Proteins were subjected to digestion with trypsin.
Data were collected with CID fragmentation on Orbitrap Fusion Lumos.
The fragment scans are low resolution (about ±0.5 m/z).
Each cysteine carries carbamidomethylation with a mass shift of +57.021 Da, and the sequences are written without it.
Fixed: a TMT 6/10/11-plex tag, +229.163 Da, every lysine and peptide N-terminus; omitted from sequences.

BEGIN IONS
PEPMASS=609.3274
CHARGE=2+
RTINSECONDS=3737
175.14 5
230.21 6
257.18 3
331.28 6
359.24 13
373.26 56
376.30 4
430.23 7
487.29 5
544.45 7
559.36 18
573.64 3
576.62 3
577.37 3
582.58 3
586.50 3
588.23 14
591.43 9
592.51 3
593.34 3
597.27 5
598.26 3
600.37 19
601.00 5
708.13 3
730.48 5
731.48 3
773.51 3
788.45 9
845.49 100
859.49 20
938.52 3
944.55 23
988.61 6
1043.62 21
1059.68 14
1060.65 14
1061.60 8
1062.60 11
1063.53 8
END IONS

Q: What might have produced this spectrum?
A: EAGGWDVVR - 0.99

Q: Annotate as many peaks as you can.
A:
845.49,b6
373.26,y3
944.55,b7
1043.62,b8
859.49,y8
600.37,precursor-H2O++
359.24,b1
788.45,y7
544.45,b4
331.28,a1
730.48,b5
487.29,b3
175.14,y1
257.18,y2-NH3

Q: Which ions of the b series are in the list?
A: b1, b3, b4, b5, b6, b7 and b8.

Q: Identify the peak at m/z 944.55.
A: Ion: b7. m/z: 944.55. Corresponds to the first 7 residues (EAGGWDV), charge 1+.

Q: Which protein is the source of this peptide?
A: Protein-glucosylgalactosylhydroxylysine glucosidase (PGGHG, Q32M88), residues 393 to 401.

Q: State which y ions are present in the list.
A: y1, y3, y7 and y8.